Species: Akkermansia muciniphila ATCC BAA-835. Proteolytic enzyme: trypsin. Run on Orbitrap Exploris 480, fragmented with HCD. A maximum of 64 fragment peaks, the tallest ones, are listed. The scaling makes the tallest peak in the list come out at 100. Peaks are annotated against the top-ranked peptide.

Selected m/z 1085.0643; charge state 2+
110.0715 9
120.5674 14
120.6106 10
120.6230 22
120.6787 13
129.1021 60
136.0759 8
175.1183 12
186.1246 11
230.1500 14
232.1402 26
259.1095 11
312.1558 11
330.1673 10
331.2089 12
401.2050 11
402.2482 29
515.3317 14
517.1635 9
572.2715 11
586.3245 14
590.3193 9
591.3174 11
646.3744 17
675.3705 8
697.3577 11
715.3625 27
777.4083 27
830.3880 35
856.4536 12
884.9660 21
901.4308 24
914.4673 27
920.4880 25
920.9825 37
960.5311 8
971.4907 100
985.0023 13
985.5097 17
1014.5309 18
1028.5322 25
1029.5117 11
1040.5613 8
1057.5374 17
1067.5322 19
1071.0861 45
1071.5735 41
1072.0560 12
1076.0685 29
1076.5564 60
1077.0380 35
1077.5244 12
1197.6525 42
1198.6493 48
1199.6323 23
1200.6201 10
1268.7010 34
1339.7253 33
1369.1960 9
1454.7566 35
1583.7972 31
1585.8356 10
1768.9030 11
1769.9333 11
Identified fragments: y1+ +R at 175.1183, y2+ +G at 232.1402, y3+ +V at 331.2089, y4+ +A at 402.2482, y5+ +L at 515.3317, y6+ +M at 646.3744, y7+ +M at 777.4083, y8+ +H at 914.4673, y9+ +G at 971.4907, y11+ +LL at 1197.6525, y12+ +A at 1268.7010, y13+ +A at 1339.7253, y14+ +D at 1454.7566, y15+ +E at 1583.7972, y16++ +K at 856.4536, y17+ +G at 1768.9030, y17++ at 884.9660, y18++ +A at 920.4880, y19++ +E at 985.0023, y20++ +S at 1028.5322, b3+ +LSE at 330.1673, b4+ +A at 401.2050, b6+ +GK at 586.3245, b7+ +E at 715.3625, b8+ +D at 830.3880, b9+ +A at 901.4308, b12+ +ALL at 1198.6493, b3-H2O+ at 312.1558, b7-H2O+ at 697.3577, b11-H2O+ at 1067.5322, b12-NH3++ at 591.3174, precursor-H2O++ at 1076.0685, precursor-NH3++ at 1076.5564, int. GK at 186.1246, imm H at 110.0715, y18++ 13C at 920.9825, y19++ 13C at 985.5097
Suggested sequence: LSEAGKEDAALLGHMMLAVGR
Probability correct: 99%
Mods: none
Chemical formula: C92H157N27O29S2
Calculated monoisotopic mass: 2168.1082 Da
Precursor mass error: +2.7 ppm
Bonds covered: 19 of 20
Source protein: Histidine triad (HIT) protein (Amuc_0268, B2UMG2)
Species: Akkermansia muciniphila